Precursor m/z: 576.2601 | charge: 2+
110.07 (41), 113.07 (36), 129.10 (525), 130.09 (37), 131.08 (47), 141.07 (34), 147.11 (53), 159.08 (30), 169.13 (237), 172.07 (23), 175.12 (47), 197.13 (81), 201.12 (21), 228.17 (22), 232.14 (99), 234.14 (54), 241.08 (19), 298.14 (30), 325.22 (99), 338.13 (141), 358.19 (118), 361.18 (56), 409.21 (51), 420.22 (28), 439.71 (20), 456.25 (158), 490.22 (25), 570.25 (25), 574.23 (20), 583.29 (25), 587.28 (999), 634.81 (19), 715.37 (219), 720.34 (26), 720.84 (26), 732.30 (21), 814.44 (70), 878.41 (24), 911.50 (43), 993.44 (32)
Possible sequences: {"GTDGTHYWSK": "90%"}
Formula: C51H70N14O17; Cleavages seen: 7 of 9; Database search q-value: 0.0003; Peptide ends: one end was not made by the enzyme; Order taken from the database: G1-T2, G4-T5
Annotation: y1 147.11, y2 234.14, y3 420.22, y4 583.29, y5 720.34, y7 878.41, y7 2+ 439.71, y8 993.44, b2 159.08, b7 732.30, y1-H2O 129.10, y1-NH3 130.09, b2-H2O 141.07, a2 131.08, imm H 110.07

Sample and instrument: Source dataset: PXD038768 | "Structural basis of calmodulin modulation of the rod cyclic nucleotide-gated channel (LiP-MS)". Biological source: Bos taurus. The sample: material: rod outer segment membranes. The protease here was trypsin. How were the spectra acquired? On Orbitrap Exploris 480, using HCD.